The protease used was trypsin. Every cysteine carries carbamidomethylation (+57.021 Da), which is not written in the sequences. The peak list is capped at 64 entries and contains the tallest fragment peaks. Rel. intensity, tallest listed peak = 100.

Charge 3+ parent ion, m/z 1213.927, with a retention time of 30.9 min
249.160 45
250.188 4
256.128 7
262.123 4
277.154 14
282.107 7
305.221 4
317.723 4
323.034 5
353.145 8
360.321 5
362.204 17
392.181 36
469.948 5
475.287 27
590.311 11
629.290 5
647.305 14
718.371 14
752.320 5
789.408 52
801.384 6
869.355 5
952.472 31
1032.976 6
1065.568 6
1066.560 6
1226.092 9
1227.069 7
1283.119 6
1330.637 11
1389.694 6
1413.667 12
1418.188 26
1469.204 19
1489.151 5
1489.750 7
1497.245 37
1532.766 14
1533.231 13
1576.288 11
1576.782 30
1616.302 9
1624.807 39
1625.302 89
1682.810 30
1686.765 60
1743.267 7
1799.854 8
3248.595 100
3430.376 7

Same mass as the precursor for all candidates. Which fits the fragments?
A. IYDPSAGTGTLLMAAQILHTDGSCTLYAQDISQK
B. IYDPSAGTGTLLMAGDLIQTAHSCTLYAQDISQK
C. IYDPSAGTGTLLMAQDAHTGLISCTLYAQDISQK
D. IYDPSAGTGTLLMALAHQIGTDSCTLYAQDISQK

D - IYDPSAGTGTLLMALAHQIGTDSCTLYAQDISQK. Matched b and y ions by option: 20 for A, 19 for B, 19 for C and 22 for D.

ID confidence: 99%
Matched peaks:
* 3248.595 = y31
* 1625.302 = y31^2+ isotope
* 1686.765 = y15
* 789.408 = y7
* 249.160 = a2
* 1624.807 = y31^2+
* 1497.245 = y28^2+
* 392.181 = b3
* 952.472 = y8
* 1576.782 = y30^2+ isotope
* 475.287 = y4
* 1418.188 = y26^2+
* 362.204 = y3
* 647.305 = b6
* 1532.766 = y29^2+
* 277.154 = b2
* 718.371 = y6
* 1413.667 = y12
* 1576.288 = y30^2+
* 1330.637 = y24-NH3^2+
* 590.311 = y5
* 1616.302 = y31-NH3^2+
* 1226.092 = y22^2+
* 1799.854 = y16
* 256.128 = internal PSA
* 1389.694 = y25^2+
* 1065.568 = y9
* 1032.976 = y18^2+
* 629.290 = b6-H2O